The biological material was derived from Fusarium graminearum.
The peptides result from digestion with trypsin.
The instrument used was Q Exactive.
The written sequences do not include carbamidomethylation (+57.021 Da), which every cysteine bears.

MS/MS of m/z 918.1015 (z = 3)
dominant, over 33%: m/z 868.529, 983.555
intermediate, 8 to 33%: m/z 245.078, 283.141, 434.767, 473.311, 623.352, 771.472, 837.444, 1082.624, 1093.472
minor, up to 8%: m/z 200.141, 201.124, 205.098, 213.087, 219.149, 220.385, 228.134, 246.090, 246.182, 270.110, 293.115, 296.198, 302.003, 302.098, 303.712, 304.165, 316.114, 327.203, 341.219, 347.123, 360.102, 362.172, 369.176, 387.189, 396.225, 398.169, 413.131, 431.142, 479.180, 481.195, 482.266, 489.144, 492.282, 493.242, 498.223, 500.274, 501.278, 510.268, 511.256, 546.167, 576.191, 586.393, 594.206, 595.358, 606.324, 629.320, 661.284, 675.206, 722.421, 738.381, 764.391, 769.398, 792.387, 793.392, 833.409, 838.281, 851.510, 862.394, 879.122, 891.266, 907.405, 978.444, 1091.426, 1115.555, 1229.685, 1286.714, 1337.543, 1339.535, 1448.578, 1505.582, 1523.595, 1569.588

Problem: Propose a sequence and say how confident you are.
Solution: ISIGEEYDADEDEGFVDPGQINLVK (confidence 99%)

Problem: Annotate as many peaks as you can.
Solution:
200.141 → int IN-CO
201.124 → b(2)
205.098 → int GF
213.087 → int DP
228.134 → int IN
245.078 → int DE
246.182 → y(2)
270.110 → int DPG
283.141 → int PGQ
293.115 → int EY
296.198 → b(3)-H2O
302.098 → int DAD
304.165 → int GFV
316.114 → int GEE
327.203 → int NLV
341.219 → int INL
360.102 → int DED
362.172 → int FVD
369.176 → int VDPG
387.189 → int SIGE
396.225 → int PGQI
398.169 → int DPGQ
431.142 → int DADE
434.767 → y(8)^2
473.311 → y(4)
479.180 → int GEEY
482.266 → b(5)-H2O
489.144 → int DEDE
492.282 → y(9)^2
500.274 → b(5)
510.268 → int PGQIN
586.393 → y(5)
623.352 → int PGQINL
629.320 → b(6)
771.472 → y(7)
792.387 → b(7)
851.510 → y(8)-NH3
868.529 → y(8)
907.405 → b(8)
978.444 → b(9)
983.555 → y(9)
1082.624 → y(10)
1093.472 → b(10)
1229.685 → y(11)
1286.714 → y(12)
1337.543 → b(12)
1448.578 → b(13)-H2O
1505.582 → b(14)-H2O
1523.595 → b(14)

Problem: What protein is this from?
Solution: Carbamoyl phosphate synthase arginine-specific small chain (FUG_LOCUS187934, A0A2H3FYK6, Gibberella zeae), residues 194 to 218.

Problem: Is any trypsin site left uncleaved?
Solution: No.